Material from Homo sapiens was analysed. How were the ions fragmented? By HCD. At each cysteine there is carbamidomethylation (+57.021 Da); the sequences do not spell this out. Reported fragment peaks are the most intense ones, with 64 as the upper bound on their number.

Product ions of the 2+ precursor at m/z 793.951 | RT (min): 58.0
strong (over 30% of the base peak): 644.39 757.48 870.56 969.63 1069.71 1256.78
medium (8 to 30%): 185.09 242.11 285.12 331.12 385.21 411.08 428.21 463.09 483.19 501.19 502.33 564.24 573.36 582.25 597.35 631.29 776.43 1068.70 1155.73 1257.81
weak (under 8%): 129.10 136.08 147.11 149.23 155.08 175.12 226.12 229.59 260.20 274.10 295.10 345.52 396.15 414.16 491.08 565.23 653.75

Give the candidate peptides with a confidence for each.
GDGTTSVVIIAAELLK
Reliability: high, 99%
Runners-up: none close

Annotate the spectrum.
{"y(9)": 969.63, "y(8)": 870.56, "y(7)": 757.48, "y(6)": 644.39, "y(12)": 1256.78, "y(11)": 1155.73, "y(10)": 1068.70, "y(5)": 573.36, "y(4)": 502.33, "b(4)": 331.12, "IAAE internal": 385.21, "b(6)-H2O": 501.19, "b(5)-H2O": 414.16, "DGT internal": 274.10, "y(1)-H2O": 129.10, "y(2)": 260.20, "y(1)": 147.11}

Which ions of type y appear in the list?
y1, y2, y4, y5, y6, y7, y8, y9, y10, y11 and y12.